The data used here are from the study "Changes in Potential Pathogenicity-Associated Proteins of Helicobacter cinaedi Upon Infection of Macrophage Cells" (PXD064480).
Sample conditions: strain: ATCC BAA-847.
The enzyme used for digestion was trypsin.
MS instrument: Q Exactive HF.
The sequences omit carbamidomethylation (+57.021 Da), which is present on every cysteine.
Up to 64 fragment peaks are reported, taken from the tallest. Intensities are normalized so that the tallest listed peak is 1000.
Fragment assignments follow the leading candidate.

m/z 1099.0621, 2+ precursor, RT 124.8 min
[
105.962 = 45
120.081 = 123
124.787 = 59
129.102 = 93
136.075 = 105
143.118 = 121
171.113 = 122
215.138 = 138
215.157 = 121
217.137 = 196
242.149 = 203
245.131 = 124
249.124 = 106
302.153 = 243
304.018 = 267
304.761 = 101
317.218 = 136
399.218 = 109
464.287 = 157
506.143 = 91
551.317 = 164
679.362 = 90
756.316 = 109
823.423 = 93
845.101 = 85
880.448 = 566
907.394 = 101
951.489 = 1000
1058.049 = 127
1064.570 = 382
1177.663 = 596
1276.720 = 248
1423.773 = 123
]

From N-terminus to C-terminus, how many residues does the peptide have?
The peptide is 22 residues long.

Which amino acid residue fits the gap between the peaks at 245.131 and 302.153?
They sit 57.022 apart, and that matches glycine (G) (residue mass 57.021).

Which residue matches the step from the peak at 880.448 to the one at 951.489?
That is a gap of 71.041, so it matches alanine (A) (residue mass 71.037).

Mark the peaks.
immonium F (120.081) | y1-H2O (129.102) | int(LG-CO) (143.118) | int(LG) (171.113) | a2 (217.137) | int(IAG) (242.149) | b2 (245.131) | b3 (302.153) | y3 (317.218) | y4 (464.287) | y5 (551.317) | b7-H2O (756.316) | y9 (823.423) | y10 (880.448) | y11 (951.489) | y12 (1064.570) | y13 (1177.663) | y14 (1276.720) | y15 (1423.773)

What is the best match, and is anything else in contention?
MLGLDDEFVLIAGGSGASFGIK
ID confidence: firm